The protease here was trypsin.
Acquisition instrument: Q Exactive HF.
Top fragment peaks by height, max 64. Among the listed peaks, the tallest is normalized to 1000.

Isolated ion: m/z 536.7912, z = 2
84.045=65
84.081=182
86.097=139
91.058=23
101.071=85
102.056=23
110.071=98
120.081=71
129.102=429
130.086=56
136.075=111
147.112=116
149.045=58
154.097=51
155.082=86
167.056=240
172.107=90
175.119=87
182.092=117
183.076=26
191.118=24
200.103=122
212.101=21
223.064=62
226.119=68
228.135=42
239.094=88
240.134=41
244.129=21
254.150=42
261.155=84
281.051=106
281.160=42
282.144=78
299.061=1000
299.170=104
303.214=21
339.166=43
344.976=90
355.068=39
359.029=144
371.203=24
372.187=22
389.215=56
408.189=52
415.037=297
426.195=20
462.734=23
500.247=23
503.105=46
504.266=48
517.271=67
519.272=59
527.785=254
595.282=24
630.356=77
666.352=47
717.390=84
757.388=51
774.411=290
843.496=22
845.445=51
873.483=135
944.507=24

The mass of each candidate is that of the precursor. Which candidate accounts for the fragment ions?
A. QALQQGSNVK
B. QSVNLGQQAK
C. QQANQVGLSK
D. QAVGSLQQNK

QAVGSLQQNK, labeled D.

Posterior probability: 0.99
Peaks accounted for:
  84.045 immonium Q-NH3
  84.081 immonium K-NH3
  86.097 immonium L/I
  101.071 a1
  129.102 y1-H2O
  130.086 y1-NH3
  147.112 y1
  172.107 a2
  182.092 b2-H2O
  183.076 b2-NH3
  200.103 b2
  228.135 internal AVG
  244.129 y2-NH3
  261.155 y2
  281.160 b3-H2O
  282.144 b3-NH3
  299.170 b3
  339.166 b4-NH3
  371.203 y3-H2O
  372.187 y3-NH3
  389.215 y3
  426.195 b5-NH3
  500.247 y4-NH3
  517.271 y4
  527.785 prec-H2O++
  630.356 y5
  666.352 b7-H2O
  717.390 y6
  757.388 y7-NH3
  774.411 y7
  873.483 y8
  944.507 y9